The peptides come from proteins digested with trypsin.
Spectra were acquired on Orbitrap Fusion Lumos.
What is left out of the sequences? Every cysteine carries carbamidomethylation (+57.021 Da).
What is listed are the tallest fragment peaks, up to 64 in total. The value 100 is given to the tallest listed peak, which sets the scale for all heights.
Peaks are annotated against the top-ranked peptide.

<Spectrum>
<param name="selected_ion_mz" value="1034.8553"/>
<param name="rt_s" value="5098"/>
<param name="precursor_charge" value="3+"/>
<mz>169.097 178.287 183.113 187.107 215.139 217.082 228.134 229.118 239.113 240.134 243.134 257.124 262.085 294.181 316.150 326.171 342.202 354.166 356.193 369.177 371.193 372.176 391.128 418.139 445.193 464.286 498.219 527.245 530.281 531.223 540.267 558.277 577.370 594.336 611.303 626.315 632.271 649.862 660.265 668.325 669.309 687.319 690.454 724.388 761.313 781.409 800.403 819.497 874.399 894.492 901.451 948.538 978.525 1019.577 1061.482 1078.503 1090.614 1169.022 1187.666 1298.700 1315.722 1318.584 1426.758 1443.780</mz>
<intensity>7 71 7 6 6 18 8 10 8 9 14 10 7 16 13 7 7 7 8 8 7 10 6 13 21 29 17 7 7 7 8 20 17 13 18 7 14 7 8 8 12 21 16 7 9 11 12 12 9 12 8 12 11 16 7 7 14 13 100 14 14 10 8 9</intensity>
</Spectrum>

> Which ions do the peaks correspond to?
  294.181 y2
  464.286 y4
  577.370 y5
  690.454 y6
  819.497 y7
  948.538 y8
  1019.577 y9
  1090.614 y10
  1187.666 y11
  594.336 y11(2+)
  1315.722 y12
  1443.780 y13
  217.082 b2
  316.150 b3
  445.193 b4
  558.277 b5
  687.319 b6
  800.403 b7
  901.451 b8
  1061.482 b9
  1318.584 b11
  1298.700 y12-17
  1426.758 y13-17
  540.267 b5-18
  669.309 b6-18
  530.281 a5
  169.097 internal PA
  215.139 internal LT
  228.134 internal VQ
  229.118 internal VE
  240.134 internal PAA
  243.134 internal EL
  257.124 internal QQ
  262.085 internal TC
  342.202 internal VEL
  354.166 internal ELE-18
  356.193 internal VQQ
  369.177 internal PAAE
  371.193 internal EQL
  372.176 internal ELE
  391.128 internal TCE
  418.139 internal CEQ
  498.219 internal PAAEE
  531.223 internal CEQL
  611.303 internal PAAEEL

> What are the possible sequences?
TDVELELTCEQLEVQQPAAEELLGLFK
Estimated confidence: 99%